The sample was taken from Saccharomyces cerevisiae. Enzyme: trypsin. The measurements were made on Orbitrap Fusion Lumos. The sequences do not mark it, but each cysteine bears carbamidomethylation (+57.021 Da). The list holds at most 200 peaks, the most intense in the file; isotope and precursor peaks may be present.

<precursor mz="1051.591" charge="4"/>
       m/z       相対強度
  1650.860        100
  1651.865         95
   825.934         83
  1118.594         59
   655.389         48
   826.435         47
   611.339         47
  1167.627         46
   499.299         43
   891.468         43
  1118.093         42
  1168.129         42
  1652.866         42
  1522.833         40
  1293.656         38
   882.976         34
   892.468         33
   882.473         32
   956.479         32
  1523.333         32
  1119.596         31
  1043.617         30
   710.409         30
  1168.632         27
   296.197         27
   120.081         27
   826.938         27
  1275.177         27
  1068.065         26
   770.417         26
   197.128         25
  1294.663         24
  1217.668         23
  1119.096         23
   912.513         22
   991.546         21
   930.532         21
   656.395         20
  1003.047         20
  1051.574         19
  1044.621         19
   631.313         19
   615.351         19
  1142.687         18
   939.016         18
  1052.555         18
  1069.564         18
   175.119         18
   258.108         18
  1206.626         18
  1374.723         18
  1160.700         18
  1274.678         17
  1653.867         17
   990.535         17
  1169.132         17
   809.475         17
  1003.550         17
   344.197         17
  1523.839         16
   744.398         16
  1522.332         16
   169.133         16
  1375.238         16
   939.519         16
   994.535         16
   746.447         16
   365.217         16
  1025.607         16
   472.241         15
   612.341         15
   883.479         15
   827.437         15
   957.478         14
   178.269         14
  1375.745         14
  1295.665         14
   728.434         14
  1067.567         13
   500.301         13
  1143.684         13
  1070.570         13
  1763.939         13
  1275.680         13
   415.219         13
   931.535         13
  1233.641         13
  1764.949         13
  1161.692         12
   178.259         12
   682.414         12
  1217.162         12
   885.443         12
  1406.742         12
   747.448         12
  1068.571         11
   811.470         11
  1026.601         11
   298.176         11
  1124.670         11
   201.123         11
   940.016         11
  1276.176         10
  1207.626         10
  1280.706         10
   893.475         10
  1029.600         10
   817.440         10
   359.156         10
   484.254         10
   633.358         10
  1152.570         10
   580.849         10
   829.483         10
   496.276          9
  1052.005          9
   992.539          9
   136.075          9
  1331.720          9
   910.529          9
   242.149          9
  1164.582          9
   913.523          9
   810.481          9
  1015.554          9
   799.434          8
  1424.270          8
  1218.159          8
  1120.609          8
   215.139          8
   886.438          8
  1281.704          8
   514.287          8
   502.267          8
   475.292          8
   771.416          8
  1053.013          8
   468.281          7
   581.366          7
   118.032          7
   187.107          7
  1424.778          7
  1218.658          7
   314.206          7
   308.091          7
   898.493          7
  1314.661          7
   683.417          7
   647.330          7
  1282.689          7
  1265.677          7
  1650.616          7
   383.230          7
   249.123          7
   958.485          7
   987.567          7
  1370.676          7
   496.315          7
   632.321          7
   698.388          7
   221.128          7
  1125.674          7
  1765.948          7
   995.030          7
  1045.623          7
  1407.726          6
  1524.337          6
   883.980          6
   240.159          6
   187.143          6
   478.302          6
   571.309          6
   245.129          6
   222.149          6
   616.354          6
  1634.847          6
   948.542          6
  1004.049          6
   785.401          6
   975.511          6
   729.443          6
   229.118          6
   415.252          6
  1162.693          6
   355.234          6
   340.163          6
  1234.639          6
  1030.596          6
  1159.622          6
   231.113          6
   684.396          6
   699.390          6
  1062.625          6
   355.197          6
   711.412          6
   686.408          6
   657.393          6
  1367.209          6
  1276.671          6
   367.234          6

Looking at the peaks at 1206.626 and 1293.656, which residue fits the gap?
Here the gap is 87.030, a match for serine (S) with its residue mass of 87.032.

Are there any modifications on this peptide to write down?
No modification to report.

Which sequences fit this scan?
FTILSALTTLVPVVSLDVVTEQLLPFISHLADDGVPNIR 99%

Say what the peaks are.
120.081 -> F immonium, 169.133 -> int. VP-CO, 175.119 -> y1, 187.107 -> int. VS, 187.143 -> int. TI-CO, 197.128 -> int. VP, 201.123 -> int. LS, 215.139 -> int. TI, 221.128 -> a2, 229.118 -> int. LD, 231.113 -> b2-H2O, 242.149 -> int. QL, 245.129 -> int. PF, 249.123 -> b2, 258.108 -> int. EQ, 296.197 -> int. VPV, 314.206 -> int. ILS, 344.197 -> b3-H2O, 355.234 -> int. QLL, 359.156 -> int. TEQ, 383.230 -> int. PVVS, 415.219 -> int. VSLD, 415.252 -> int. TILS, 472.241 -> int. TEQL, 475.292 -> b4, 496.315 -> int. PVVSL, 499.299 -> y4, 500.301 -> y4+i, 611.339 -> int. PVVSLD, 612.341 -> int. PVVSLD+i, 615.351 -> b6-H2O, 616.354 -> b6-H2O+i, 633.358 -> b6, 647.330 -> y12^2, 655.389 -> y6, 656.395 -> y6+i, 657.393 -> y6+2i, 728.434 -> b7-H2O, 729.443 -> b7-H2O+i, 746.447 -> b7, 747.448 -> b7+i, 770.417 -> y7, 771.416 -> y7+i, 825.934 -> y15^2, 826.435 -> y15^2+i, 826.938 -> y15^2+2i, 827.437 -> y15^2+3i, 829.483 -> b8-H2O, 882.473 -> y16^2, 882.976 -> y16^2+i, 883.479 -> y16^2+2i, 883.980 -> y16^2+3i, 885.443 -> y8, 930.532 -> b9-H2O, 931.535 -> b9-H2O+i, 939.016 -> y17^2, 939.519 -> y17^2+i, 940.016 -> y17^2+2i, 948.542 -> b9, 956.479 -> y9, 957.478 -> y9+i, 958.485 -> y9+2i, 994.535 -> y18-NH3^2, 995.030 -> y18-NH3^2+i, 1003.047 -> y18^2, 1003.550 -> y18^2+i, 1004.049 -> y18^2+2i, 1043.617 -> b10-H2O, 1044.621 -> b10-H2O+i, 1045.623 -> b10-H2O+2i, 1067.567 -> y19^2, 1068.065 -> y19^2+i, 1068.571 -> y19^2+2i, 1069.564 -> y10, 1070.570 -> y10+i, 1118.093 -> y20^2, 1118.594 -> y20^2+i, 1119.096 -> y20^2+2i, 1119.596 -> y20^2+3i, 1142.687 -> b11-H2O, 1143.684 -> b11-H2O+i, 1160.700 -> b11, 1167.627 -> y21^2, 1168.129 -> y21^2+i, 1168.632 -> y21^2+2i, 1169.132 -> y21^2+3i, 1206.626 -> y11, 1207.626 -> y11+i, 1217.162 -> y22^2, 1217.668 -> y22^2+i, 1218.159 -> y22^2+2i, 1218.658 -> y22^2+3i, 1265.677 -> y23-H2O^2, 1274.678 -> y23^2, 1275.177 -> y23^2+i, 1275.680 -> y23^2+2i, 1276.176 -> y23^2+3i, 1293.656 -> y12, 1294.663 -> y12+i, 1295.665 -> y12+2i, 1374.723 -> y25^2, 1406.742 -> y13, 1424.270 -> y26^2, 1424.778 -> y26^2+i, 1522.332 -> y28^2, 1522.833 -> y28^2+i, 1523.333 -> y28^2+2i, 1523.839 -> y28^2+3i, 1650.860 -> y15, 1651.865 -> y15+i, 1652.866 -> y15+2i, 1653.867 -> y15+3i, 1763.939 -> y16, 1764.949 -> y16+i, 1765.948 -> y16+2i

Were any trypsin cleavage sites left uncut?
There are none.

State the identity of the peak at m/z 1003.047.
m/z 1003.047: y18^2, the last 18 residues (QLLPFISHLADDGVPNIR), charge 2+.

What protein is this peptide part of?
Protein phosphatase PP2A regulatory subunit A (TPD3, P31383), residues 536 to 574.